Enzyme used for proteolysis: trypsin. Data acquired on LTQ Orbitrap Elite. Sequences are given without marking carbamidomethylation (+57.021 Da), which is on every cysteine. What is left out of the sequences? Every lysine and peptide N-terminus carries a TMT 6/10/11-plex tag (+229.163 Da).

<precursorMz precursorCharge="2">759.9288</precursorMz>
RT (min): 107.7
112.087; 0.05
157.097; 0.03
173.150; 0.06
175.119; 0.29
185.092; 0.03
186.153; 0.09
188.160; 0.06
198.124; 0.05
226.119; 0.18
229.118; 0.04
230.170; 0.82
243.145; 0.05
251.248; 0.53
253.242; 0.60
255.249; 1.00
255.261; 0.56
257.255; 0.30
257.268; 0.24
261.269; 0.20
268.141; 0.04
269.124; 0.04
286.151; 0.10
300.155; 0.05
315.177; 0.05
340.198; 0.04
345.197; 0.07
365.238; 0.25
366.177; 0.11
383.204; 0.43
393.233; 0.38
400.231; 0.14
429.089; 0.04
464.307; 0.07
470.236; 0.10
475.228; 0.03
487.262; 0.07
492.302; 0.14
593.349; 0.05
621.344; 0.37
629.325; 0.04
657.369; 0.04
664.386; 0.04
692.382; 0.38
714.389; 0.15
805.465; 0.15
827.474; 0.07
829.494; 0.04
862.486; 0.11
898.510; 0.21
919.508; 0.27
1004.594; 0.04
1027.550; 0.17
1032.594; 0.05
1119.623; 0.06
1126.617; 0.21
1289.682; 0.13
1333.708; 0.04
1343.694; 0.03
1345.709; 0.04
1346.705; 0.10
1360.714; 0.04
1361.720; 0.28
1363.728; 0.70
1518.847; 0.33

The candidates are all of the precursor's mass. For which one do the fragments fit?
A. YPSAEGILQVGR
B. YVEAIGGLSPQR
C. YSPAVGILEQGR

Candidate B: YVEAIGGLSPQR.

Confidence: confident, 99%
Annotated peaks: y(1) 175.119, y(3) 400.231, y(4) 487.262, y(6) 657.369, y(7) 714.389, y(8) 827.474, y(9) 898.510, y(10) 1027.550, y(11) 1126.617, b(1) 393.233, b(2) 492.302, b(3) 621.344, b(4) 692.382, b(5) 805.465, b(6) 862.486, b(7) 919.508, b(8) 1032.594, b(9) 1119.623, y(2)-NH3 286.151, y(3)-NH3 383.204, y(4)-NH3 470.236, a(1) 365.238, a(2) 464.307, a(3) 593.349, a(4) 664.386, a(8) 1004.594, precursor 1518.847, internal-VEA 300.155, imm. R-NH3 112.087, intact tag 230.170